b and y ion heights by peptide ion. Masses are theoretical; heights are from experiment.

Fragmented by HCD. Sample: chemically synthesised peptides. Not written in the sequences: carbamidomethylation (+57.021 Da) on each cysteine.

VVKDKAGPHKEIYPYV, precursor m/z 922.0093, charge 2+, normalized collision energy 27
mz[281.150] = 14 = y2; mz[378.202] = 100 = y3; mz[442.266] = 7 = b4; mz[530.817] = 4 = b10 2+; mz[541.266] = 29 = y4; mz[570.361] = 5 = b5; mz[641.398] = 11 = b6; mz[651.880] = 8 = b12 2+
mz[733.412] = 63 = b13 2+; mz[758.893] = 5 = y13 2+; mz[781.938] = 22 = b14 2+; mz[822.941] = 12 = y14 2+; mz[863.470] = 39 = b15 2+; mz[872.475] = 12 = y15 2+; mz[911.487] = 4 = y7; mz[932.531] = 5 = b9
mz[1060.626] = 8 = b10; mz[1145.599] = 5 = y9; mz[1202.620] = 6 = y10; mz[1273.658] = 8 = y11; mz[1302.753] = 25 = b12; mz[1465.816] = 66 = b13

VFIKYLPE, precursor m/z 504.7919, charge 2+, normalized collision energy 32
mz[148.060] = 2 = y1; mz[245.113] = 100 = y2; mz[247.144] = 31 = b2; mz[358.197] = 7 = y3; mz[360.228] = 6 = b3; mz[488.323] = 4 = b4; mz[521.261] = 2 = y4; mz[649.356] = 10 = y5
mz[651.386] = 15 = b5; mz[762.440] = 22 = y6; mz[764.471] = 18 = b6; mz[909.508] = 5 = y7

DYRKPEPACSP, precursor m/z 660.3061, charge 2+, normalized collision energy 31
mz[116.071] = 27 = y1; mz[203.103] = 34 = y2; mz[279.098] = 2 = b2; mz[363.133] = 10 = y3; mz[395.198] = 3 = b6 2+; mz[434.170] = 3 = y4; mz[435.199] = 8 = b3; mz[443.725] = 3 = b7 2+
mz[479.243] = 13 = b8 2+; mz[521.261] = 2 = y9 2+; mz[531.223] = 16 = y5; mz[559.258] = 44 = b9 2+; mz[563.294] = 10 = b4; mz[602.793] = 100 = y10 2+; mz[757.319] = 5 = y7; mz[789.389] = 37 = b6
mz[885.413] = 2 = y8; mz[886.442] = 3 = b7; mz[957.479] = 18 = b8; mz[1117.510] = 8 = b9; mz[1204.542] = 7 = b10

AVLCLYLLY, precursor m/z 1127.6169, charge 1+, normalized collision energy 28
mz[171.113] = 6 = b2; mz[182.081] = 3 = y1; mz[284.197] = 21 = b3; mz[295.165] = 5 = y2; mz[444.228] = 37 = b4; mz[557.312] = 43 = b5; mz[571.313] = 5 = y4; mz[720.375] = 100 = b6
mz[833.459] = 56 = b7; mz[946.543] = 10 = b8

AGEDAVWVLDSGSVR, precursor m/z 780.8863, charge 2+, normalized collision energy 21
mz[175.119] = 3 = y1; mz[258.108] = 5 = b3; mz[274.187] = 2 = y2; mz[361.219] = 4 = y3; mz[373.135] = 10 = b4; mz[418.241] = 8 = y4; mz[444.173] = 24 = b5; mz[505.273] = 12 = y5
mz[543.241] = 58 = b6; mz[620.300] = 33 = y6; mz[716.857] = 2 = y13 2+; mz[729.320] = 27 = b7; mz[733.384] = 53 = y7; mz[828.389] = 25 = b8; mz[832.452] = 48 = y8; mz[941.473] = 12 = b9
mz[1018.532] = 100 = y9; mz[1056.500] = 4 = b10; mz[1117.600] = 19 = y10; mz[1143.532] = 3 = b11; mz[1188.637] = 4 = y11; mz[1200.553] = 1 = b12; mz[1303.664] = 3 = y12

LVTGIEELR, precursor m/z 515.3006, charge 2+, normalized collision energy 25
mz[175.119] = 2 = y1; mz[213.160] = 61 = b2; mz[288.203] = 5 = y2; mz[314.207] = 9 = b3; mz[330.190] = 3 = y5 2+; mz[371.229] = 3 = b4; mz[409.224] = 33 = y7 2+; mz[417.246] = 4 = y3
mz[458.759] = 3 = y8 2+; mz[484.313] = 2 = b5; mz[546.288] = 19 = y4; mz[659.372] = 6 = y5; mz[716.394] = 20 = y6; mz[817.441] = 100 = y7; mz[916.510] = 4 = y8

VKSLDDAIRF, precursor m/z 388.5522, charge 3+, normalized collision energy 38
mz[166.086] = 18 = y1; mz[218.139] = 1 = y3 2+; mz[228.171] = 16 = b2; mz[272.160] = 3 = b5 2+; mz[315.203] = 13 = b3; mz[322.187] = 61 = y2; mz[428.287] = 2 = b4; mz[435.271] = 100 = y3
mz[506.309] = 75 = y4; mz[543.314] = 5 = b5; mz[621.336] = 42 = y5; mz[658.341] = 4 = b6; mz[736.362] = 13 = y6; mz[849.446] = 8 = y7; mz[936.479] = 19 = y8

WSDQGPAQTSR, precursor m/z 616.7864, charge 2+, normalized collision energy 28
mz[175.119] = 5 = y1; mz[262.151] = 10 = y2; mz[274.119] = 23 = b2; mz[330.177] = 5 = y6 2+; mz[358.688] = 3 = y7 2+; mz[363.199] = 26 = y3; mz[389.146] = 14 = b3; mz[422.717] = 5 = y8 2+
mz[480.231] = 5 = y9 2+; mz[491.257] = 16 = y4; mz[517.204] = 10 = b4; mz[523.747] = 3 = y10 2+; mz[562.294] = 5 = y5; mz[574.226] = 7 = b5; mz[659.347] = 62 = y6; mz[716.369] = 100 = y7
mz[742.315] = 1 = b7; mz[844.427] = 28 = y8; mz[870.374] = 2 = b8; mz[959.454] = 54 = y9; mz[1046.486] = 46 = y10

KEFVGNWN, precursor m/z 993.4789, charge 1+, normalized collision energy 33
mz[133.061] = 6 = y1; mz[258.145] = 63 = b2; mz[319.140] = 60 = y2; mz[405.213] = 57 = b3; mz[490.204] = 11 = y4; mz[504.282] = 100 = b4; mz[561.303] = 77 = b5; mz[589.273] = 23 = y5
mz[675.346] = 47 = b6; mz[736.341] = 12 = y6; mz[861.425] = 52 = b7